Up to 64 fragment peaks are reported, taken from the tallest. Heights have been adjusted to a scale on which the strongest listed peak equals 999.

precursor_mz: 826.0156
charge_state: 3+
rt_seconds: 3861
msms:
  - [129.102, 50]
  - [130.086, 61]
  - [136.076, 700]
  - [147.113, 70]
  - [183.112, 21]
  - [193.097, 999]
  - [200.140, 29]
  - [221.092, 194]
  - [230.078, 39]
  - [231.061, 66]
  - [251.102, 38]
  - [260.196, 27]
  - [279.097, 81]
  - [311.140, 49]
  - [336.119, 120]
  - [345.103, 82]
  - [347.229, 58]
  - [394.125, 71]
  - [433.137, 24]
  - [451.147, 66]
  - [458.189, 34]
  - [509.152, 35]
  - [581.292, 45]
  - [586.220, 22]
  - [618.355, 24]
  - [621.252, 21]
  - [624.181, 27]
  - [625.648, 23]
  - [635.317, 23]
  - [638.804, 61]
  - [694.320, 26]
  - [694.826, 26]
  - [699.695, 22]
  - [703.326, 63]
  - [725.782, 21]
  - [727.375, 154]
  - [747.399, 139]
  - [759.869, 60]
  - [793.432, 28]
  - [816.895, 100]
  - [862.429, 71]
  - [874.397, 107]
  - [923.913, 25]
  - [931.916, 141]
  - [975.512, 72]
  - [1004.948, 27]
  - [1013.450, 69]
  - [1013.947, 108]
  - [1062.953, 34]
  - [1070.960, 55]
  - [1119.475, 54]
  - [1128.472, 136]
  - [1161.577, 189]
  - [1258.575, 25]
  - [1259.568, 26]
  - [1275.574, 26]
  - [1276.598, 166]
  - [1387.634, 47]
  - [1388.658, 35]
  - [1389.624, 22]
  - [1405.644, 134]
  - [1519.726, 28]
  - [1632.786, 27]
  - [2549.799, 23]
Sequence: GYDDYDDNLEDGEIDERDSLK
Confidence in the match: 0.99
Modified residues: none; Intensity explained: 87%; Bond coverage: 17 of 20; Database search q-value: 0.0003; Residues the ladder does not order: G1-Y2, G12-E13, R17-D18
Labelled peaks: y1-H2O (129.102); y1-NH3 (130.086); imm Y (136.076); y1 (147.113); a2 (193.097); b2 (221.092); DN internal (230.078); DD internal (231.061); YD-CO internal (251.102); y2 (260.196); YD internal (279.097); b3 (336.119); DDN internal (345.103); y3 (347.229); YDD internal (394.125); b4-H2O (433.137); b4 (451.147); DDNL internal (458.189); DDYD internal (509.152); y10(2+) (581.292); y5 (618.355); y11(2+) (638.804); y12-H2O(2+) (694.320); y12-H2O(2+) iso1 (694.826); y12(2+) (703.326); y6 (747.399); y13(2+) (759.869); y14(2+) (816.895); y7 (862.429); y15(2+) (874.397); y16(2+) (931.916); y8 (975.512); y17(2+) (1013.450); y17(2+) iso1 (1013.947); y18(2+) (1070.960); y19-H2O(2+) (1119.475); y19(2+) (1128.472); y10 (1161.577); y11-NH3 (1259.568); y11 (1276.598); y12-H2O (1387.634); y12 (1405.644); y14 (1632.786)

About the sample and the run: The protease here was trypsin. Run on Orbitrap Exploris 480, fragmented with HCD.